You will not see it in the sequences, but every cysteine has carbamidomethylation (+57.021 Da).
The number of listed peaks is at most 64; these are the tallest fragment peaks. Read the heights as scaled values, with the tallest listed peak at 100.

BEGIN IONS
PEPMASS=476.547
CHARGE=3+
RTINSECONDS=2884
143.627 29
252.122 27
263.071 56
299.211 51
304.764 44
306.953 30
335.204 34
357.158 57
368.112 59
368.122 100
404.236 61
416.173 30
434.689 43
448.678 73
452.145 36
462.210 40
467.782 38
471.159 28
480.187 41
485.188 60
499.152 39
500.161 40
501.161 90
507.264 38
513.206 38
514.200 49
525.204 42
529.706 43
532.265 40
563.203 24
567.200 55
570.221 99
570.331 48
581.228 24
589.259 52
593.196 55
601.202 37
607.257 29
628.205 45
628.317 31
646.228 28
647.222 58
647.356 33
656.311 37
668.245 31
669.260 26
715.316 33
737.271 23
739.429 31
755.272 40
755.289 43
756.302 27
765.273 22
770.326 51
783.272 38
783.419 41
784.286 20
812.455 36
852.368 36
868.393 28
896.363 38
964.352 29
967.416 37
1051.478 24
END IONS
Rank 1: DDHMFHIEGAQK (confidence 45%)
Observed mass: 1426.619 Da
Assigned peaks: b3 = 368.122, b7^2 = 448.678, a4 = 471.159, b4 = 499.152, b8^2 = 513.206, y5 = 532.265, b5-H2O = 628.205, y6-NH3 = 628.317, b5 = 646.228, a6 = 755.289, b6-H2O = 765.273, b6 = 783.272, b7 = 896.363

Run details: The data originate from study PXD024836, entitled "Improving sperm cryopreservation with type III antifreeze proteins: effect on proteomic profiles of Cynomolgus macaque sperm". Experimental condition: organism: Macaca fascicularis; material: sperm. Digest: trypsin. Spectra from timsTOF Pro.